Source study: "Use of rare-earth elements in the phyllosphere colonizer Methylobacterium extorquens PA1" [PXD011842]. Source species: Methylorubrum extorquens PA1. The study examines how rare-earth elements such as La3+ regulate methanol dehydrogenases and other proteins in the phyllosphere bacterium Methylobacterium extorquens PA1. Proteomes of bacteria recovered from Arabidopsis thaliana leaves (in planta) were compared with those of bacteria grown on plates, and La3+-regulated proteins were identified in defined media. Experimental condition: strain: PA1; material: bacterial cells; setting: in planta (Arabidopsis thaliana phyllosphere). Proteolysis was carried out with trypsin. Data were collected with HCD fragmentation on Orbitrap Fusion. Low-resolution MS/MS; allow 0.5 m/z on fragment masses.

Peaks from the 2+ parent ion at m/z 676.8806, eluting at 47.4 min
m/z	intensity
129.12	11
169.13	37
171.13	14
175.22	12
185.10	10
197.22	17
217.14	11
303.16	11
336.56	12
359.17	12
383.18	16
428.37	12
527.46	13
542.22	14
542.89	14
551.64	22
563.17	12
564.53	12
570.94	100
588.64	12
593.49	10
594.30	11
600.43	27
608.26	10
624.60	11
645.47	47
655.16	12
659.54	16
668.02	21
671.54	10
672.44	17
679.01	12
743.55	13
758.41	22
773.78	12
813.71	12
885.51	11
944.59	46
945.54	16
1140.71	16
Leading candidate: VIPVGEIGTQPSR [very strong, 99%]
Modifications: none; Explained intensity: 40%
Assigned peaks: {"175.22": "y1", "359.17": "y3", "570.94": "y11^2", "645.47": "y6", "668.02": "prec-H2O^2", "758.41": "y7", "944.59": "y9", "945.54": "y9 iso1", "1140.71": "y11"}